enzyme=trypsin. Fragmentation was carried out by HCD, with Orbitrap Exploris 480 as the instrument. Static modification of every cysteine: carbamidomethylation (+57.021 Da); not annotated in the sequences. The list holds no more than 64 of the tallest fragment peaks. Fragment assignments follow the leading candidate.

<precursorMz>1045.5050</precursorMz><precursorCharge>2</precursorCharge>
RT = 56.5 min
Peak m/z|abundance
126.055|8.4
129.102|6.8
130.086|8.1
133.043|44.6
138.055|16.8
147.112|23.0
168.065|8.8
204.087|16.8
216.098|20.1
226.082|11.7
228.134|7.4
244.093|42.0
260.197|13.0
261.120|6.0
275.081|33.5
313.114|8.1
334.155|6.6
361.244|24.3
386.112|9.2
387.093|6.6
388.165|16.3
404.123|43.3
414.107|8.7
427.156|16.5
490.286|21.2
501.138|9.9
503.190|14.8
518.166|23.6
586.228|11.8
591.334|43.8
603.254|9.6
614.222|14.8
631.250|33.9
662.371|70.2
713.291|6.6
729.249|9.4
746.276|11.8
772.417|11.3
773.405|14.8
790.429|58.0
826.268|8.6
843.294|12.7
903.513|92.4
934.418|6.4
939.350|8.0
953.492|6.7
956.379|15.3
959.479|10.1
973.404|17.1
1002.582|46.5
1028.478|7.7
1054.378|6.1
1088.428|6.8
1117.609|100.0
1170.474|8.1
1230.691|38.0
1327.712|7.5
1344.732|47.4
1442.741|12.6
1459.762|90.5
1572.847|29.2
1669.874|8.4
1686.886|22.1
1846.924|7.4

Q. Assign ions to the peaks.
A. 147.112 = y1 +K; 260.197 = y2 +I; 361.244 = y3 +T; 490.286 = y4 +E; 591.334 = y5 +T; 662.371 = y6 +A; 790.429 = y7 +Q; 903.513 = y8 +L; 1002.582 = y9 +V; 1117.609 = y10 +D; 1230.691 = y11 +L; 1344.732 = y12 +N; 1459.762 = y13 +D; 1572.847 = y14 +L; 1686.886 = y15 +N; 1846.924 = y16 +C; 244.093 = b2 +NE; 404.123 = b3 +C; 518.166 = b4 +N; 631.250 = b5 +L; 746.276 = b6 +D; 973.404 = b8 +NL; 1088.428 = b9 +D; 129.102 = y1-H2O; 130.086 = y1-NH3; 772.417 = y7-H2O; 773.405 = y7-NH3; 1327.712 = y12-NH3; 1442.741 = y13-NH3; 1669.874 = y15-NH3; 226.082 = b2-H2O; 386.112 = b3-H2O; 387.093 = b3-NH3; 501.138 = b4-NH3; 614.222 = b5-NH3; 729.249 = b6-NH3; 843.294 = b7-NH3; 956.379 = b8-NH3; 1170.474 = b10-NH3; 216.098 = a2; 603.254 = a5; 228.134 = int. NL; 275.081 = int. CN; 388.165 = int. CNL; 503.190 = int. CNLD; 133.043 = imm(C(cam))

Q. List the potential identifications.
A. NECNLDNLDVLQATETIK
Confidence: 0.99

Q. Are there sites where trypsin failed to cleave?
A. Zero missed sites.

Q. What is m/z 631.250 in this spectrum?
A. m/z 631.250 is due to b5, that is, the first 5 residues (NECNL), charge 1+.

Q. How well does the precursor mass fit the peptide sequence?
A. Since the calculated m/z is 1045.5072, the error works out to -2.1 ppm.